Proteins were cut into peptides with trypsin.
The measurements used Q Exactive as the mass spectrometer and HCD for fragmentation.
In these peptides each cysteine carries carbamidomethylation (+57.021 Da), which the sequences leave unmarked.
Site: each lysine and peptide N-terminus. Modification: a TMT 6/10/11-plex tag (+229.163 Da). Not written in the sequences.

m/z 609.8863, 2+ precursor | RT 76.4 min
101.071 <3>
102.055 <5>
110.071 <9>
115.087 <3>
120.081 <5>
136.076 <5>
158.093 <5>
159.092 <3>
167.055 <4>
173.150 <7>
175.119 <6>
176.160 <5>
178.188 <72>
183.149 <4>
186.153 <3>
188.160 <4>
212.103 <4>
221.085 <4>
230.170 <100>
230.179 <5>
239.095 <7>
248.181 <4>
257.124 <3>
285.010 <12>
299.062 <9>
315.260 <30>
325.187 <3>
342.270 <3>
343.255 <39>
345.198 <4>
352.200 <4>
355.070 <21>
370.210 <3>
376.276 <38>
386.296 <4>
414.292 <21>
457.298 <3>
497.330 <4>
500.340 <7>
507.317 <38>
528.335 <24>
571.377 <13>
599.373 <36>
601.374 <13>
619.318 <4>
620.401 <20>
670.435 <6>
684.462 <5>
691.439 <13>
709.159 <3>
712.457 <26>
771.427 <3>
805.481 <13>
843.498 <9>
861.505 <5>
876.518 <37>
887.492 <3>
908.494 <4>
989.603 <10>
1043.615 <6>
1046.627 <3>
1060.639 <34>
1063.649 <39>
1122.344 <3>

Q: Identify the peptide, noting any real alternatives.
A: IANAIMK, secure, 99%

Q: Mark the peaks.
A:
intact tag	230.170
internal ANA	257.124
a1+	315.260
b1+	343.255
internal ANAI	370.210
y1+	376.276
a2+	386.296
b2+	414.292
a3+	500.340
y2+	507.317
b3+	528.335
a4+	571.377
b4+	599.373
p-NH3++	601.374
y3+	620.401
a5+	684.462
y4+	691.439
b5+	712.457
y5+	805.481
b6+	843.498
y6+	876.518

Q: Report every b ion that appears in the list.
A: b1, b2, b3, b4, b5 and b6.

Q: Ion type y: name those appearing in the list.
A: y1, y2, y3, y4, y5 and y6.

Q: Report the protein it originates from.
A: Fumarate hydratase, mitochondrial (FH, P07954), residues 116 to 122.